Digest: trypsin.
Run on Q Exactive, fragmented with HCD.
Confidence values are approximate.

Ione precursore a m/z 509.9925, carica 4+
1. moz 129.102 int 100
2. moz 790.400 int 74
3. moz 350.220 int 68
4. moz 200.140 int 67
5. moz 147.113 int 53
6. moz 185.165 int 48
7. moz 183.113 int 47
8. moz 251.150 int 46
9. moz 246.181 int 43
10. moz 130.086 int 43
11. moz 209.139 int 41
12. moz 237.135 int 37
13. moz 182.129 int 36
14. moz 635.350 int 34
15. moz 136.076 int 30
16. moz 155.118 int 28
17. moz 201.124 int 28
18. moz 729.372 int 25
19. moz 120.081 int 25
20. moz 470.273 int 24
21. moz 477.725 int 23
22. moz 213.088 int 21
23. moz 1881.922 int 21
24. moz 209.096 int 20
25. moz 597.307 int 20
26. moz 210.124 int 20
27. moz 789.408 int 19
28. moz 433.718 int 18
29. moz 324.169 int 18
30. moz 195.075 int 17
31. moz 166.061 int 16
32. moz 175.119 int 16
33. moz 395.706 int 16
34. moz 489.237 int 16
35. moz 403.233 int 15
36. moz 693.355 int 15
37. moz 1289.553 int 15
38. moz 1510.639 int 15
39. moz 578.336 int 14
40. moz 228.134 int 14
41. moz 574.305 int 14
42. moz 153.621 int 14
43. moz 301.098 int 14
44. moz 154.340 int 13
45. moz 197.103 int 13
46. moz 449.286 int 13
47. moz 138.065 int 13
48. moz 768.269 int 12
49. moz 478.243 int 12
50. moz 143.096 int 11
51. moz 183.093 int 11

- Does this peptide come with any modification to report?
  Yes: oxidation on M7, carbamidomethylation on C9 and carbamidomethylation on C12.

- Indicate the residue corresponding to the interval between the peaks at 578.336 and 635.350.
  The observed gap, 57.014, agrees with the residue mass of glycine (G), 57.021.

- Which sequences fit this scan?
  VIHVEGM(+15.99)TC(+57.02)QHC(+57.02)VSHVK
Confidence: secure
Lower-ranked matches: none

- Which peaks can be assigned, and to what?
  y_1 147.113; y_2 246.181; y_4 470.273; y_6 729.372; y_7^2+ 433.718; b_3 350.220; b_4 449.286; b_5 578.336; b_6 635.350; y_1-H2O 129.102; y_1-NH3 130.086; y_8-NH3^2+ 489.237; a_2 185.165; int VSH 324.169

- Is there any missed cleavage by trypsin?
  It has none.